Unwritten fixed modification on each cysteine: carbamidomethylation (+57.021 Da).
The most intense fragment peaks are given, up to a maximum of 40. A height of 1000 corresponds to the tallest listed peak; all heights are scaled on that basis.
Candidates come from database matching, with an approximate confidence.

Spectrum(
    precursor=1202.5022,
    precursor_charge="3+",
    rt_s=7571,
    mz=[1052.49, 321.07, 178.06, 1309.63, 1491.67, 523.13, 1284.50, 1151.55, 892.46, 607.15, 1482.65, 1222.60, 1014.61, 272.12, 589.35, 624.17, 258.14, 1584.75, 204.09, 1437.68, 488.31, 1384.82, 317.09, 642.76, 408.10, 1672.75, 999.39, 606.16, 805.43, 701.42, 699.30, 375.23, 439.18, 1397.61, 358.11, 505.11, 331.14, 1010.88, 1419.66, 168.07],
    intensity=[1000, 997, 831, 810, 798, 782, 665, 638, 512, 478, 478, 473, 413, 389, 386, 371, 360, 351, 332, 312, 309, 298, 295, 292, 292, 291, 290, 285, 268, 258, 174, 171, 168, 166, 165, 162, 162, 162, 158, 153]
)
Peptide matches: {"CCSDTPPEDCER(cit)DVADLFQSAVCSSETLVEK": 0.75, "CCSDTPPEDCERDVADLFQSAVCSSETLVEK as its M+1 isotope": 0.05}
A deamidated peptide is hard to tell from a heavier isotope of the unmodified one.
Neutral mass: 3604.485 Da
Fragment matches (best match):
1052.49	y9
321.07	b2
1309.63	y12
1491.67	y26^2+
523.13	b4
1151.55	y10
892.46	y8
1482.65	y26-H2O^2+
1222.60	y11
589.35	y5
624.17	b5
258.14	y2-H2O
1584.75	y14
1437.68	y13
488.31	y4
408.10	b3
606.16	b5-H2O
805.43	y7
375.23	y3
439.18	PPED internal
505.11	b4-H2O
331.14	AVC internal
1419.66	y13-H2O

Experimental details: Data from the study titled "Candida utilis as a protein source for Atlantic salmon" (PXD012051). Species sampled: Salmo salar. Sample details: material: blood plasma. Proteolytic enzyme: trypsin. The measurements were made on Q Exactive.